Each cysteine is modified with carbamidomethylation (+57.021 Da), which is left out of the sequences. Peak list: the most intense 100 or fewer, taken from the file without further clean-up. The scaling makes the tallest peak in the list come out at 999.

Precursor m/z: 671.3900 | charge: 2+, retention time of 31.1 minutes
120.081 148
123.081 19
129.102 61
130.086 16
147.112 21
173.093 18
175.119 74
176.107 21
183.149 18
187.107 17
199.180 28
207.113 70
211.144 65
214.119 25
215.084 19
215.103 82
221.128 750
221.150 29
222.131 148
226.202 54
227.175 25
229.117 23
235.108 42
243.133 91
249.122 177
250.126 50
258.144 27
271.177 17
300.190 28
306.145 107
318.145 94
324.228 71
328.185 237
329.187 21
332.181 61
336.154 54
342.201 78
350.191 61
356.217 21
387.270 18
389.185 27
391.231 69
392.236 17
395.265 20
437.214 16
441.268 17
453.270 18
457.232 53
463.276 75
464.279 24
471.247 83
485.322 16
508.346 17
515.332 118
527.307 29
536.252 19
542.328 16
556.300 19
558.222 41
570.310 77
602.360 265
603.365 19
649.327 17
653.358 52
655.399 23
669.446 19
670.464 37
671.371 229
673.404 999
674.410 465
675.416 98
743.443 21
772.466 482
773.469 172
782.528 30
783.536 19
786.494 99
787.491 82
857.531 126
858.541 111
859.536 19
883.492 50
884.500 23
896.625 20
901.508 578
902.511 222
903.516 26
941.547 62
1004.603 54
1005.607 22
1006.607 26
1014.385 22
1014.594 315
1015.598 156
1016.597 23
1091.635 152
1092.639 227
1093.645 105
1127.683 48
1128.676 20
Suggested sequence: VN(deam)ILEVASGAVLR
Est. probability: 99%
Also possible: nothing close
Mods: deamidation on N2
Calculated monoisotopic mass: 1340.7664 Da
Share of listed intensity explained: 54%
Source protein: Transducin beta-like protein 3 (TBL3, Q12788)
Residues the ladder does not order: V1-N2, G9-A10, V11-L12
Peaks accounted for: 175.119 y1, 187.107 a2, 199.180 internal-IL-CO, 215.103 b2, 227.175 internal-IL, 229.117 internal-N(deam)I, 243.133 internal-LE, 258.144 internal-VAS, 271.177 y2-NH3, 300.190 a3, 328.185 b3, 329.187 b3 iso1, 342.201 internal-N(deam)IL, 356.217 internal-ILE, 387.270 y3, 441.268 b4, 471.247 internal-N(deam)ILE, 515.332 y5, 570.310 b5, 602.360 y6, 603.365 y6 iso1, 673.404 y7, 674.410 y7 iso1, 675.416 y7 iso2, 772.466 y8, 773.469 y8 iso1, 883.492 y9-H2O, 884.500 y9-H2O iso1, 901.508 y9, 902.511 y9 iso1, 903.516 y9 iso2, 1014.594 y10, 1015.598 y10 iso1, 1016.597 y10 iso2, 1127.683 y11

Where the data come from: The origin of the sample is Homo sapiens. Sample details: run type: fraction series; strain: HEK293; material: cells; fraction: 14. Enzyme used for proteolysis: trypsin. The peptide ions were fragmented by HCD.